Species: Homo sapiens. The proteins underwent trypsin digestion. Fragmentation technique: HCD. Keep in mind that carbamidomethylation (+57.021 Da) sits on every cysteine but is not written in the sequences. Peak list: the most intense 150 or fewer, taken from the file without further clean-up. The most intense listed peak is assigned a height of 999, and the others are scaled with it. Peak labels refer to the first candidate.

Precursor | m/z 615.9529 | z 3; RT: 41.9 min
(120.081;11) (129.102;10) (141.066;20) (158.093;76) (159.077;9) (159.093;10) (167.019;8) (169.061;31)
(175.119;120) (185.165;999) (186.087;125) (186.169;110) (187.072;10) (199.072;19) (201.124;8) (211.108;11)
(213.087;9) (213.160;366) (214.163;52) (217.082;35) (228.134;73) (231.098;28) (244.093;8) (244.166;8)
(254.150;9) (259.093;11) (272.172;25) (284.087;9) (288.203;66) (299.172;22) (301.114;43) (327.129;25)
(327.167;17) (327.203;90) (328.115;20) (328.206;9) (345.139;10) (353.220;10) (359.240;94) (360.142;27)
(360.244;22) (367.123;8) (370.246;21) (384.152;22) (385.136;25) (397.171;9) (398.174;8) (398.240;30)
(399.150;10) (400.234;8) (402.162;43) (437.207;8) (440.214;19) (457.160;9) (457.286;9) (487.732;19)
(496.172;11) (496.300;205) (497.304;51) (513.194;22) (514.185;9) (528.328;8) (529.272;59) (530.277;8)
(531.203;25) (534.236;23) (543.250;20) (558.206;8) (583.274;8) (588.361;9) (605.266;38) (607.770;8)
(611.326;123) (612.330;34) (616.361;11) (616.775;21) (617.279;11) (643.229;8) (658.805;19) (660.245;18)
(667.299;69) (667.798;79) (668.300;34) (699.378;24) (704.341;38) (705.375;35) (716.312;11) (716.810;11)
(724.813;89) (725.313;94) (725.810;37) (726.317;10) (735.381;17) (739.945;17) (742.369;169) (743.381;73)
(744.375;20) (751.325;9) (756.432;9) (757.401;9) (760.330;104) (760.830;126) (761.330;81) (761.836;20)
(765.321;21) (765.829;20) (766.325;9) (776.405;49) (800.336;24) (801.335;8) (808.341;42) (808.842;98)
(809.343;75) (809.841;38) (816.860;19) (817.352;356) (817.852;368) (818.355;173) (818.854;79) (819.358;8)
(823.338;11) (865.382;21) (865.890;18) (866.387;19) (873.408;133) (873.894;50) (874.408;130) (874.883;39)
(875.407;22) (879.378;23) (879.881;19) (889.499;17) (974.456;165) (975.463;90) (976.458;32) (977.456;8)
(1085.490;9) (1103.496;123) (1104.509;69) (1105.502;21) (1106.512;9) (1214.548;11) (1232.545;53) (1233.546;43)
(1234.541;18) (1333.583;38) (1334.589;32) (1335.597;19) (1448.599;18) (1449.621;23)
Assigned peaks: 175.119 y1, 288.203 y2, 359.240 y3, 496.300 y4, 611.326 y5, 742.369 y6, 873.408 y7, 437.207 y7 2+, 974.456 y8, 487.732 y8 2+, 1103.496 y9, 1232.545 y10, 1333.583 y11, 667.299 y11 2+, 724.813 y12 2+, 760.330 y13 2+, 817.352 y14 2+, 873.894 y15 2+, 213.160 b2, 327.203 b3, 398.240 b4, 158.093 y1-NH3, 1085.490 y9-H2O, 543.250 y9-H2O 2+, 607.770 y10-H2O 2+, 751.325 y13-H2O 2+, 808.341 y14-H2O 2+, 808.842 y14-NH3 2+, 865.382 y15-NH3 2+, 185.165 a2, 370.246 a4, 159.077 internal AD-CO, 186.087 internal NA, 187.072 internal AD, 199.072 internal DT-H2O, 213.087 internal TQ[Deamidated]-H2O, 217.082 internal DT, 228.134 internal LN, 231.098 internal TQ[Deamidated], 259.093 internal Q[Deamidated]E, 299.172 internal LNA, 301.114 internal NAD, 360.142 internal TQ[Deamidated]E, 402.162 internal NADT, 186.169 a2 isotope, 214.163 b2 isotope, 328.206 b3 isotope, 360.244 y3 isotope, 497.304 y4 isotope, 612.330 y5 isotope, 667.798 y11 2+ isotope, 668.300 y11 2+ 2nd isotope, 725.313 y12 2+ isotope, 725.810 y12 2+ 2nd isotope, 726.317 y12 2+ 3rd isotope, 760.830 y13 2+ isotope, 761.330 y13 2+ 2nd isotope, 761.836 y13 2+ 3rd isotope, 809.343 y14-NH3 2+ isotope, 809.841 y14-NH3 2+ 2nd isotope, 817.852 y14 2+ isotope, 818.355 y14 2+ 2nd isotope, 818.854 y14 2+ 3rd isotope, 865.890 y15-NH3 2+ isotope, 866.387 y15-NH3 2+ 2nd isotope, 874.408 y7 isotope, 875.407 y7 2nd isotope, 975.463 y8 isotope, 976.458 y8 2nd isotope, 977.456 y8 3rd isotope, 1104.509 y9 isotope, 1233.546 y10 isotope, 1234.541 y10 2nd isotope, 1334.589 y11 isotope, 1335.597 y11 2nd isotope
Peptide matches:
- VLNADTQ[Deamidated]ETMMDHALR, probability 0.99
Precursor error: -1.5 ppm | Intensity explained: 83% | Protein: Amyloid-beta A4 precursor protein-binding family A member 2 (APBA2, Q99767) | Protein's organism: Homo sapiens | Precursor neutral mass: 1844.837 Da | Order not shown by the fragments: none